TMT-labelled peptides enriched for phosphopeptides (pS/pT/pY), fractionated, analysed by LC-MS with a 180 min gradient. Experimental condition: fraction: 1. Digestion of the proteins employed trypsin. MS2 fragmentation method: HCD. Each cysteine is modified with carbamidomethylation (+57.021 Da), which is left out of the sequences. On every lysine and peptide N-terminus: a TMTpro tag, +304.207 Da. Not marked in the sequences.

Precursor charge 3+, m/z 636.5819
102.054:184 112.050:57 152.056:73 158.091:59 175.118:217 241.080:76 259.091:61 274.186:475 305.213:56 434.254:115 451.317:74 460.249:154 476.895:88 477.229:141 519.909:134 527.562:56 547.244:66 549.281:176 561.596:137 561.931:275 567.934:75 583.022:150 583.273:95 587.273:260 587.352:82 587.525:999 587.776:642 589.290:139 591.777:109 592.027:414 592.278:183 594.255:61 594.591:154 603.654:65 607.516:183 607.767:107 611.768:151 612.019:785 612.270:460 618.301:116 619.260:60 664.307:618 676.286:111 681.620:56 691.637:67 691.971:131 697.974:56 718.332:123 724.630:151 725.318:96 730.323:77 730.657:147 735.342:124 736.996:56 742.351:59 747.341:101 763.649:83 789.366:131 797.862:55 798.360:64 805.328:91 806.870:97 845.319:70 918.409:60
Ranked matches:
#1 DS[+79.9663]EEEEEEEENR	0.80
Peak annotations: 175.118 y1; 102.054 immonium E; 618.301 b3-H3PO4; 676.286 y5; 747.341 b4-H3PO4; 805.328 y6; 845.319 b4; 547.244 y4; 158.091 y1-NH3; 305.213 tag ion